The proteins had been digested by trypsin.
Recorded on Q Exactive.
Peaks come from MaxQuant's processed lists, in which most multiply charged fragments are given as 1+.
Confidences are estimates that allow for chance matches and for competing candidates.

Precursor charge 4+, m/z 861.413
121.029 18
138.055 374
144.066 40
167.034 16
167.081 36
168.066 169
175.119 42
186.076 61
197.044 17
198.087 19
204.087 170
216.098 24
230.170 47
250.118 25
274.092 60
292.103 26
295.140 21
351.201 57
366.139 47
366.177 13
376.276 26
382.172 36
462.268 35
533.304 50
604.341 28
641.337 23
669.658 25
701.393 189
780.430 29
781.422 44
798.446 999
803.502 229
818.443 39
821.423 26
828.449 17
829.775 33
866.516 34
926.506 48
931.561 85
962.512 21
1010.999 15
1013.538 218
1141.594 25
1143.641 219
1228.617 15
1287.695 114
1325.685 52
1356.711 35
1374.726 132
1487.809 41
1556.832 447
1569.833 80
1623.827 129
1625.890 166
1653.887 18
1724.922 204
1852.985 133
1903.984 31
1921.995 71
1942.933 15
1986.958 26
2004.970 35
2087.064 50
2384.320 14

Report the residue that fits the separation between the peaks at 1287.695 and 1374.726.
Subtraction gives 87.031, which matches the residue mass of serine (S) (87.032).

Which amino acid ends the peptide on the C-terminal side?
Arginine, written R.

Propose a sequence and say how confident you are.
(tmt)-TK(tmt)DQPDGSSLS(ph)PAQS(ph)PSQSQPPAASSLR (confident)

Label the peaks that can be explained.
- y1, 175.119
- int. SQ-H2O, 198.087
- int. SQ, 216.098
- tag ion, 230.170
- y7++, 351.201
- y4, 462.268
- y5, 533.304
- y6, 604.341
- y7, 701.393
- y8-H2O, 780.430
- y8-NH3, 781.422
- y8, 798.446
- b3, 803.502
- y9, 926.506
- b4, 931.561
- y10, 1013.538
- y11, 1141.594
- b6, 1143.641
- y12, 1228.617
- b8, 1287.695
- y13, 1325.685
- b9-H2O, 1356.711
- b9, 1374.726
- b10, 1487.809
- b11-H3PO4, 1556.832
- b12-H3PO4, 1653.887
- b13-H3PO4, 1724.922
- b14-H3PO4, 1852.985

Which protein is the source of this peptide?
Myosin phosphatase Rho-interacting protein (MPRIP, Q6WCQ1), residues 210 to 237.

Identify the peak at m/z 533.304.
m/z: 533.304 | Ion: y5 | Description: the last 5 residues (ASSLR), charge 1+

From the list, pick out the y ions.
y1, y4, y5, y6, y7, y8, y9, y10, y11, y12 and y13.